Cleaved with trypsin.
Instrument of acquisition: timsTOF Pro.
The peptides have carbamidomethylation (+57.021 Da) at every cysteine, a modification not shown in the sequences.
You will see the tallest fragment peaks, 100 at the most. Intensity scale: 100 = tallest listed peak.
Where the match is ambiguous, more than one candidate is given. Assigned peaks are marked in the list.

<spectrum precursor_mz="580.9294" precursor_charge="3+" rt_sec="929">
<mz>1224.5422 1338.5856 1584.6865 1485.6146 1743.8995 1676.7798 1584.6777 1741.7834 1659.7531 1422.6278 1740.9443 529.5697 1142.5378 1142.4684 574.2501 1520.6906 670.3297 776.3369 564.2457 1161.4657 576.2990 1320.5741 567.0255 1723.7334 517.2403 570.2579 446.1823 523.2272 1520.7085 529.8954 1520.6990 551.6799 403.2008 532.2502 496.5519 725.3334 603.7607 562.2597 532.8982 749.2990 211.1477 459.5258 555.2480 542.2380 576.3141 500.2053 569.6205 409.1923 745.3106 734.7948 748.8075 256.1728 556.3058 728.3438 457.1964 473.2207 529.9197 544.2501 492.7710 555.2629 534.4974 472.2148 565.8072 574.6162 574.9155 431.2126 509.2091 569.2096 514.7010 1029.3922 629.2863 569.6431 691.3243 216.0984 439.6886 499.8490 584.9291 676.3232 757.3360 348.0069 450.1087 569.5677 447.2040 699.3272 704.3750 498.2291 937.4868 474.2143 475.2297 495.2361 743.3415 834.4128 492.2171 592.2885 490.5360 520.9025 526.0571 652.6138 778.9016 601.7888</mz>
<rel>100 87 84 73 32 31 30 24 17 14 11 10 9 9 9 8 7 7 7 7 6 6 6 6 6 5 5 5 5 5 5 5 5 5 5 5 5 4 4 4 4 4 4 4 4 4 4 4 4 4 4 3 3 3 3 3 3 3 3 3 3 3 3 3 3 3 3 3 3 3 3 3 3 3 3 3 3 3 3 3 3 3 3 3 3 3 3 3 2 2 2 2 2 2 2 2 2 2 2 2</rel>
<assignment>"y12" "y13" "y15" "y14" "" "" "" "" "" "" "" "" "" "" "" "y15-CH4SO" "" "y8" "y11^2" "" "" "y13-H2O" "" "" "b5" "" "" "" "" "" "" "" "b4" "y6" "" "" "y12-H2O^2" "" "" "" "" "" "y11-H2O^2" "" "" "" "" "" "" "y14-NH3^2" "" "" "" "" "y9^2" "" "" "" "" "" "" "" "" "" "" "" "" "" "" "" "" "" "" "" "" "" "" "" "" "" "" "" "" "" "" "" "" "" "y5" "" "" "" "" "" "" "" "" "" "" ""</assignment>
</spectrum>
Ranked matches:
* GVVM(ox)NPVDHPM(ox)GGGEGR, probability 0.98
Monoisotopic mass: 1739.7719 Da | Bond coverage: 9 of 16 | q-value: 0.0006 | Precursor neutral mass: 1739.766 Da